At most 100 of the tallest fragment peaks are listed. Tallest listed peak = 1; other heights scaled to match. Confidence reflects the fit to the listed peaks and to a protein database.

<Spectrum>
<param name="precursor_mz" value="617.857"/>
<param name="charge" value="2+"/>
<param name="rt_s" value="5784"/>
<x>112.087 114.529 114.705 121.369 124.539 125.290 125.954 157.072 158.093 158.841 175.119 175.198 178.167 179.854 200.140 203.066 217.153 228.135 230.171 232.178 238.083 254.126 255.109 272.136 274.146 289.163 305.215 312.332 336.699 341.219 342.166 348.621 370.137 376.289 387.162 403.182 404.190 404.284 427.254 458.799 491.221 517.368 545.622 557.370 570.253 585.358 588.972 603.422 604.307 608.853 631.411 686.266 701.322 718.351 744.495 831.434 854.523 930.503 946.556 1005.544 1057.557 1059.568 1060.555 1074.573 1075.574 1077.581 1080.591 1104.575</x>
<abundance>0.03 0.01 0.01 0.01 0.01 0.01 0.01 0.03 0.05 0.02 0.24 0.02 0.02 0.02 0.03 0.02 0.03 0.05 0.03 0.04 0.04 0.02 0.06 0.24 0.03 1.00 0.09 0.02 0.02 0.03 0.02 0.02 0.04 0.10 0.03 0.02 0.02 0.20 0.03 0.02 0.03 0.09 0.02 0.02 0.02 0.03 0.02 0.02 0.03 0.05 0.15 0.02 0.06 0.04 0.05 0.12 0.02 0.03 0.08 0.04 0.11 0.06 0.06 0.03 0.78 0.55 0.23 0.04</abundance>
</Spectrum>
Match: (+304.21)-VLNLSDNR
Reliability: fairly high
Alternative assignments: (+304.21)-VINLSDNR [very low]
The I/L forms fit the peaks equally well.
PTMs: a TMTpro tag on the N-terminus | Calculated monoisotopic mass: 1233.7002 Da | Measured neutral mass: 1233.699 Da | Order taken from the database: none
Annotation under the best match: 112.087 = imm(R-NH3), 158.093 = y1-NH3, 175.119 = y1, 200.140 = internal-LN-CO, 203.066 = internal-SD, 228.135 = internal-LN, 272.136 = y2-NH3, 289.163 = y2, 305.215 = intact tag, 341.219 = internal-LNL, 376.289 = a1, 387.162 = y3-NH3, 404.190 = y3, 404.284 = b1, 491.221 = y4, 517.368 = b2, 603.422 = a3, 604.307 = y5, 608.853 = p-H2O²⁺, 631.411 = b3, 701.322 = y6-NH3, 718.351 = y6, 744.495 = b4, 831.434 = y7, 946.556 = b6

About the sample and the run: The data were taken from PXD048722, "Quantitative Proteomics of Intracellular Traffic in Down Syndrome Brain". Material from Mus musculus was analysed. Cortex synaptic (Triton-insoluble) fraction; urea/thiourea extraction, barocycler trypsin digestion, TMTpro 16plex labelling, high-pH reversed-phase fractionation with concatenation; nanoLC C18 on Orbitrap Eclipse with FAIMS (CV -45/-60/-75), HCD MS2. Recorded for this sample: strain: Ts65Dn x B6C3F1 offspring; material: cerebral cortex synaptic fraction; extract: Triton-insoluble synaptic fraction. The protease here was trypsin.